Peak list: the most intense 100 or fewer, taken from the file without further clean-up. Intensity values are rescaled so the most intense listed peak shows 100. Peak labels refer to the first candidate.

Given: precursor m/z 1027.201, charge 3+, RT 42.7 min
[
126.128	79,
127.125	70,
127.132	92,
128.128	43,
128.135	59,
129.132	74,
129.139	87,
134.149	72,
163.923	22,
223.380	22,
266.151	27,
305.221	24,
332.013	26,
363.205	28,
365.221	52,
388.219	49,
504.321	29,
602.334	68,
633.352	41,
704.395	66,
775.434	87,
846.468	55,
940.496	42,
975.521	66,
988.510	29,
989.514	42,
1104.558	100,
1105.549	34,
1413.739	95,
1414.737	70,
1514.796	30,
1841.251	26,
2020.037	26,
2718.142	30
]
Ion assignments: 602.334 (y5), 988.510 (y9), 1413.739 (y14), 1514.796 (y15), 504.321 (b2), 633.352 (b3), 704.395 (b4), 775.434 (b5), 846.468 (b6), 975.521 (b7), 1104.558 (b8), 266.151 (internal PPA), 363.205 (internal PPPA), 365.221 (internal PPAV), 126.128 (reporter ion), 127.125 (reporter ion), 127.132 (reporter ion), 128.128 (reporter ion), 128.135 (reporter ion), 129.132 (reporter ion), 129.139 (reporter ion), 134.149 (reporter ion), 1414.737 (y14 isotope)
Peptide call: [+304.2071]-AQEAAAEEPPPAVTPAASVSALDLGEQR
ID confidence: 0.90
Modifications: a TMTpro tag on the N-terminus
Calculated monoisotopic mass: 3078.5794 Da
Bonds covered: 11 of 27
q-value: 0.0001
From protein: Centromere protein V (Cenpv, Q9CXS4)

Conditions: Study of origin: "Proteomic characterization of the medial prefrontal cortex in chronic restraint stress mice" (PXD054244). Sample origin: Mus musculus. Conditions of this sample: material: medial prefrontal cortex. Protease used: trypsin. Data acquired on Orbitrap Fusion Lumos.